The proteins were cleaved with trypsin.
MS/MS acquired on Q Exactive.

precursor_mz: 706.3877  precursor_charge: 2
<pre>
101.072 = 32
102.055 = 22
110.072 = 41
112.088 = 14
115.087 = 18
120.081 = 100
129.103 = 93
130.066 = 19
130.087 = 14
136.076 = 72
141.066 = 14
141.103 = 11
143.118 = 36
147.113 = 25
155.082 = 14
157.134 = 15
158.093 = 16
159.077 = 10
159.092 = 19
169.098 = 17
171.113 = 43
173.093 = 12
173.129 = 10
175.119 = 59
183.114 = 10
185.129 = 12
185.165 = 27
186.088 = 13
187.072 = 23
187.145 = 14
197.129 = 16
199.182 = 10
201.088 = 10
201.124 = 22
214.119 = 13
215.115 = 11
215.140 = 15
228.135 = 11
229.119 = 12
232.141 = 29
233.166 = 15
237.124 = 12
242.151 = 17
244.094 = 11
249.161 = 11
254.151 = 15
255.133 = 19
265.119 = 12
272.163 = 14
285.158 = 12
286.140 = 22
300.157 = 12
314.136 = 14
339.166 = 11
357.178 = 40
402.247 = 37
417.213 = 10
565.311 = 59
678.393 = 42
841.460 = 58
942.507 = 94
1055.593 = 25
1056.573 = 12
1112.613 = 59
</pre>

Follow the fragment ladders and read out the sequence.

The 2+ precursor ion, m/z 706.3877, has neutral mass 1410.761 Da.

Series: y; read from: C-terminus; start: water plus a proton (19.018):
y1 175.119: +156.101 = R
y2 232.141: +57.022 = G
y4 402.247: +170.106 = a gap, perhaps A + V, or G + L/I
y5 565.311: +163.064 = Y
y6 678.393: +113.082 = L/I
y7 841.460: +163.067 = Y
y8 942.507: +101.047 = T
y9 1055.593: +113.086 = L/I
y10 1112.613: +57.020 = G
Mass difference, last y ion to MH+: 299.16 = a gap, perhaps L/I + W

From the N-terminus, the b series, with one proton (1.007) as its origin:
b(n) 187.072: +186.065 = a gap, perhaps W, or A + D, or E + G
b(n) 300.157: +113.085 = L/I
b(n) 357.178: +57.021 = G

Combined: [186.065 Da]LGLTYLY[170.106 Da]GR. These steps give only the mass of each gap. L stands for leucine or isoleucine, which have the same mass.

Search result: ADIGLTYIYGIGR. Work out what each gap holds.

186.065: AD, 186.064 by calculation
170.106: GI, 170.106 by calculation
The peptide's calculated mass is 1410.751 Da.

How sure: 0.99
Annotated peaks: y1 175.119 | y2 232.141 | y4 402.247 | y5 565.311 | y6 678.393 | y7 841.460 | y8 942.507 | y9 1055.593 | y10 1112.613 | b2 187.072 | b3 300.157 | b4 357.178 | y1-NH3 158.093 | y2-NH3 215.115 | b4-H2O 339.166 | a2 159.077 | a3 272.163 | int. IG-CO 143.118 | int. IG 171.113 | int. LT-CO 187.145 | int. LT-H2O 197.129 | int. DI-CO 201.124 | int. LT 215.140 | int. GIG 228.135 | int. DI 229.119 | int. TY-CO 237.124 | int. TY 265.119 | int. DIG 286.140 | imm R-NH3 112.088 | imm Y 136.076